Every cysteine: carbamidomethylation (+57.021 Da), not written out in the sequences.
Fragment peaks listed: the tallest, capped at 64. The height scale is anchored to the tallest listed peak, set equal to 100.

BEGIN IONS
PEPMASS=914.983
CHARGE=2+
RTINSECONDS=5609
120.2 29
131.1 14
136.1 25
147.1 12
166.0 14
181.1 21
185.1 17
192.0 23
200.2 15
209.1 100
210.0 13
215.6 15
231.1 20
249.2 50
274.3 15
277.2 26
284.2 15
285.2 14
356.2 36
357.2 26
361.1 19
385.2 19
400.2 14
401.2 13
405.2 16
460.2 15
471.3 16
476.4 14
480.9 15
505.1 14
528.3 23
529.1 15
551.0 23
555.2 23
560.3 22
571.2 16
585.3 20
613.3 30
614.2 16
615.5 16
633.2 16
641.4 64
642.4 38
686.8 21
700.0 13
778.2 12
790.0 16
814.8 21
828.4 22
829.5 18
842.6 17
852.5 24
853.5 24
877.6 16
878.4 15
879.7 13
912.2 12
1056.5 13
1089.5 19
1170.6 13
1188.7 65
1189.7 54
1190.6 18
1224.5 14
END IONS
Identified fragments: 147.1 = y1, 560.3 = y5, 877.6 = y8, 1188.7 = y11, 879.7 = y16++, 209.1 = b2, 356.2 = b3, 471.3 = b4, 528.3 = b5, 641.4 = b6, 181.1 = a2, 613.3 = a6 or y6-H2O, 1170.6 = a11 or y11-H2O, 120.2 = imm(F), 1189.7 = y11 M+1
ID: AHFDGLPVDFVAQAITK
ID confidence: near certain, 99%
Modifications: none
Chemical formula: C85H129N21O24
Theoretical neutral mass: 1827.9519 Da
Intensity explained: 36%
Bond coverage: 9 of 16
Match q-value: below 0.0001
Protein: Linear gramicidin synthetase subunit D (mps2, Q3L891)
Organism: Mycolicibacterium smegmatis
Observed mass: 1827.951 Da

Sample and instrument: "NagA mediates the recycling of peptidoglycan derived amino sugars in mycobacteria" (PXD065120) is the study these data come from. Source species: Mycolicibacterium smegmatis. Recorded for this sample: material: whole cells; medium: Middlebrook 7H9; time: mid-exponential phase (OD600 0.8); genotype: nagA deletion mutant. The enzyme used for digestion was trypsin. MS/MS acquired on Orbitrap Fusion. Fragment m/z values are accurate only to about 0.5.